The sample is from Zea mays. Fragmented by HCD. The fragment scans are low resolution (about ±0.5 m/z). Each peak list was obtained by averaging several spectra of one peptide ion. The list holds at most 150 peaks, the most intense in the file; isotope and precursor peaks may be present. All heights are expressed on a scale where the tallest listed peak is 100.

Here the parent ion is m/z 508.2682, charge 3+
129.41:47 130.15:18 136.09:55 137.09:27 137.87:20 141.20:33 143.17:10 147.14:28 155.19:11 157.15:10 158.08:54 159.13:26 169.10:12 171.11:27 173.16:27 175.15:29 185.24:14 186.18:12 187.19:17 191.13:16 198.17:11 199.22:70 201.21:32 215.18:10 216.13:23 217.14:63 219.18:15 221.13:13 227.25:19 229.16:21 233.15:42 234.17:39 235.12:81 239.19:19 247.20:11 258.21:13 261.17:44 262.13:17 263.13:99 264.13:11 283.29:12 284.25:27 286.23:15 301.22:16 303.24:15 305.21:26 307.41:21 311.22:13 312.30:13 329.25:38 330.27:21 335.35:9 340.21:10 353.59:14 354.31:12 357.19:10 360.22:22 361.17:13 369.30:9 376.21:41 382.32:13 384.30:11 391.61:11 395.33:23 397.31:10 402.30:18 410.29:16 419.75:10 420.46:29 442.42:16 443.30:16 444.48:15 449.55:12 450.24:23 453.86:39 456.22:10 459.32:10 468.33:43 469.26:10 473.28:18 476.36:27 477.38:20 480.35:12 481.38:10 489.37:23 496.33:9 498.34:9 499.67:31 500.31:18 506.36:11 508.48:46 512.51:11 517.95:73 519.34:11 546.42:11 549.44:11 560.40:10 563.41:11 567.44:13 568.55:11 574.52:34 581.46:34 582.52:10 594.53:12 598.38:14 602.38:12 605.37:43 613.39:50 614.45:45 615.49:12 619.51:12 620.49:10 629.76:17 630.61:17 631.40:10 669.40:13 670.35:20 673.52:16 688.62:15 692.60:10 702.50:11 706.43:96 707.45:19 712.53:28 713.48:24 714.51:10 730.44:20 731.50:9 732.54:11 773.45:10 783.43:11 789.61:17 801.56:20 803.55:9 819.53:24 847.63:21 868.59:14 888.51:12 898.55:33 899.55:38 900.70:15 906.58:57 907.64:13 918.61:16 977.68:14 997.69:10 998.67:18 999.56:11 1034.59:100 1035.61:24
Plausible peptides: {"FDLIGASITHYASK": "99%"}
PTMs: none
Matched intensity: 31%
Bonds covered: 12 of 13
Order taken from the database: F1-D2
Peak annotations: y1-NH3 = 130.15, immonium Y = 136.09, y1 = 147.14, y2 = 234.17, a2 = 235.12, b2 = 263.13, y3 = 305.21, b3 = 376.21, y7(2+) = 410.29, y8(2+) = 453.86, y4 = 468.33, y4 M+1 = 469.26, b4 or y9(2+) = 489.37, y10(2+) = 517.95, b5 = 546.42, y11(2+) = 574.52, y5 = 605.37, y6 = 706.43, y6 M+1 = 707.45, y7 = 819.53, y8 = 906.58, y8 M+1 = 907.64, b9 = 918.61, y10 = 1034.59, y10 M+1 = 1035.61